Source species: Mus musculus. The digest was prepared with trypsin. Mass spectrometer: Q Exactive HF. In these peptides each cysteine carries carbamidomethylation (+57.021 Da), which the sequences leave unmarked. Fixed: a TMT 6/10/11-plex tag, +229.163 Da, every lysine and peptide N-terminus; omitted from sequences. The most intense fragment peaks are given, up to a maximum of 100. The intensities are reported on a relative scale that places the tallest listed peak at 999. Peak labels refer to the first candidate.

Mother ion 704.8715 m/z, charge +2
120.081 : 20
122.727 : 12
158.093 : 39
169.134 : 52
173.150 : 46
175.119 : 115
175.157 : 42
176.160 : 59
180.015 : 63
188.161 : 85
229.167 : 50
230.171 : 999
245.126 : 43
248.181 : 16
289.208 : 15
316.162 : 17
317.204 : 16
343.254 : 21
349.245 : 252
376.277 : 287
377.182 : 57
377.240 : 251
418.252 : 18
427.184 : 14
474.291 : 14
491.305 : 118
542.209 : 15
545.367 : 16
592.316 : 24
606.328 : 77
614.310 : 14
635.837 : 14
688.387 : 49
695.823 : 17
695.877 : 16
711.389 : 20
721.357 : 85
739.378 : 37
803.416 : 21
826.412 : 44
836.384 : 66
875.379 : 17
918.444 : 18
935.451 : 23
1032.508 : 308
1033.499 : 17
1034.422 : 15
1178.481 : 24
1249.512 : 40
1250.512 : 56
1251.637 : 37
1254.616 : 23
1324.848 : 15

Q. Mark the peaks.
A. 230.171 = tag ion, 1032.508 = y7, 376.277 = y1, 349.245 = a1, 377.240 = b1, 491.305 = y2, 721.357 = y4, 606.328 = y3, 836.384 = y5, 688.387 = b4, 935.451 = y6, 803.416 = b5, 120.081 = immonium F, 918.444 = b6, 545.367 = a3, 542.209 = int PVDDD, 427.184 = int PVDD, 474.291 = b2

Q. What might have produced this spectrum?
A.
1. FPVDDDDK | high

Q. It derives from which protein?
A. Anionic trypsin-2 (Prss2, P07146), residues 16 to 23 (not unique: other genes encoding it, 7).

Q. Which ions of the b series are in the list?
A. b1, b2, b4, b5 and b6.

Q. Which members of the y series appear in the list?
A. y1, y2, y3, y4, y5, y6 and y7.

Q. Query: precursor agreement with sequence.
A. Calculation gives m/z 704.8717, hence an error of -0.2 ppm.